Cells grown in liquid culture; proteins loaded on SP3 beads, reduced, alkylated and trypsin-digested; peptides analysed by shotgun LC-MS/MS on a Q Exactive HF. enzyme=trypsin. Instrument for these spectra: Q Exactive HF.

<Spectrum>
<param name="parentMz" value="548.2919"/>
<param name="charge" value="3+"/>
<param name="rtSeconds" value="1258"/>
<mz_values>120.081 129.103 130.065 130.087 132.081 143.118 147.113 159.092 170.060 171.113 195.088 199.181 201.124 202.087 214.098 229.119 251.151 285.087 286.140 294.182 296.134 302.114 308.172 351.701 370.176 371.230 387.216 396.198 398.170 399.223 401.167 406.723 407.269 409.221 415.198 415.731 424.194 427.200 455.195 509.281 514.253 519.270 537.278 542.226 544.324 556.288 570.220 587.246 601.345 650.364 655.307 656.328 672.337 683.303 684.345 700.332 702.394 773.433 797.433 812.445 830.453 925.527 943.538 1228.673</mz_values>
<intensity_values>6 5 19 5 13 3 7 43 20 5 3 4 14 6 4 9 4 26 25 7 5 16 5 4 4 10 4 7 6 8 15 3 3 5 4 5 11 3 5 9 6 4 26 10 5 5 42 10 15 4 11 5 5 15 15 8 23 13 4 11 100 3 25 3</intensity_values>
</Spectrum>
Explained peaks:
y(1) 147.11
y(2) 294.18
y(3) 407.27
y(4) 544.32
y(5) 601.35
y(6) 702.39
y(6)(2+) 351.70
y(7) 773.43
y(7)(2+) 387.22
y(8) 830.45
y(8)(2+) 415.73
y(9) 943.54
y(12) 1228.67
b(2) 302.11
b(3) 415.20
b(5) 587.25
b(6) 700.33
y(1)-H2O 129.10
y(1)-NH3 130.09
y(8)-H2O 812.45
y(8)-H2O(2+) 406.72
y(9)-H2O 925.53
a(6) 672.34
internal LG-CO 143.12
internal LG 171.11
internal GH 195.09
internal DL-CO 201.12
internal DL 229.12
internal HL 251.15
internal DLG 286.14
internal TGH 296.13
internal GHL 308.17
internal LGDI 399.22
internal DLGD 401.17
internal TGHL 409.22
immonium F 120.08
immonium W 159.09
Assignment: WDLGDIIGATGHLFK [near certain]
Chemical formula: C77H115N19O21; Precursor error: +1.4 ppm; Share of listed intensity explained: 60%; Bonds covered: 12 of 14; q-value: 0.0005; Measured neutral mass: 1641.854 Da; Order taken from the database: W1-D2, G4-D5